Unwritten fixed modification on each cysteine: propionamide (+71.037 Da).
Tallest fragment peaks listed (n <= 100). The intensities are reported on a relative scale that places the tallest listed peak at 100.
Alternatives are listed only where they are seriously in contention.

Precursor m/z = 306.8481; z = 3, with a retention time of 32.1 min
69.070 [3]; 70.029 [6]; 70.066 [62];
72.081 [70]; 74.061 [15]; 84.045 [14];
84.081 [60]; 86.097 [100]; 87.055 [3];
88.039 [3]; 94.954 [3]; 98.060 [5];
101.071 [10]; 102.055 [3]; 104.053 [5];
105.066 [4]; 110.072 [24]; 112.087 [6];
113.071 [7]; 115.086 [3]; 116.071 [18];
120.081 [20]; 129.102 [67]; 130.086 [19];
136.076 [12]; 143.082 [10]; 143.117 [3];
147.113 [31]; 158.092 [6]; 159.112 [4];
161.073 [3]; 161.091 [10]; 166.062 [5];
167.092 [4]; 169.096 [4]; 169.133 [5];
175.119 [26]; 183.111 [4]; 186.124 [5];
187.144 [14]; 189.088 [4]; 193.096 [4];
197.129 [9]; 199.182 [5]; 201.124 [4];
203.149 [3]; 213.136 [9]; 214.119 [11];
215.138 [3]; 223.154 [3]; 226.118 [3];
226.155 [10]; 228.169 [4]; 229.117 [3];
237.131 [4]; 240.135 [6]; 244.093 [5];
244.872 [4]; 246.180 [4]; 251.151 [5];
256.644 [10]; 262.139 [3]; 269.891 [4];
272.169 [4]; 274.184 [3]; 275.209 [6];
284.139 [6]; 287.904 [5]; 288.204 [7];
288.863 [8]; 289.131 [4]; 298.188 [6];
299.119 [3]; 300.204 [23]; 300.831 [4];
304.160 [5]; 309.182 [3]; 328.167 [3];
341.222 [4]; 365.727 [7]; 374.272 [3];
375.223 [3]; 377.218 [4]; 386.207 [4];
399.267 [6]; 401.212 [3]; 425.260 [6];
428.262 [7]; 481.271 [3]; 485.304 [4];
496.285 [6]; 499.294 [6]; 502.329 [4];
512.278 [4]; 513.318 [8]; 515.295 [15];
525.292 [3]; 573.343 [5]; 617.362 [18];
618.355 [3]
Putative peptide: STLDQVKK (confidence 0.99)
Elemental formula: C39H71N11O14
Calculated mass: 917.5182 Da
Bonds covered: 6 of 7
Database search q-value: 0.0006
Species: Homo sapiens
Neutral mass: 917.522 Da
Peak annotations: imm. L/I = 86.097 | imm. V = 72.081 | y1-H2O = 129.102 | imm. K-NH3 = 84.081 | y1 = 147.113 | y1-NH3 = 130.086 | y5 = 617.362 | y1 2+ = 74.061 | imm. Q-NH3 = 84.045 | imm. Q = 101.071 | a2 = 161.091 | y6 2+ = 365.727 | y2 = 275.209 | b2 = 189.088 | y4 = 502.329 | y4-NH3 = 485.304 | y5 2+ = 309.182 | y3 = 374.272 | imm. D = 88.039

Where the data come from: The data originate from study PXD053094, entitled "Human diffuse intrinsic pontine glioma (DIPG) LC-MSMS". Sampled organism(s): Homo sapiens. Recorded for this sample: material: anti-Flag immunoprecipitate from whole-cell lysate; extract: Flag affinity pull-down, SDS-PAGE gel bands. The digest was prepared with trypsin. For these measurements the instrument was Q Exactive HF and fragmentation was done by HCD.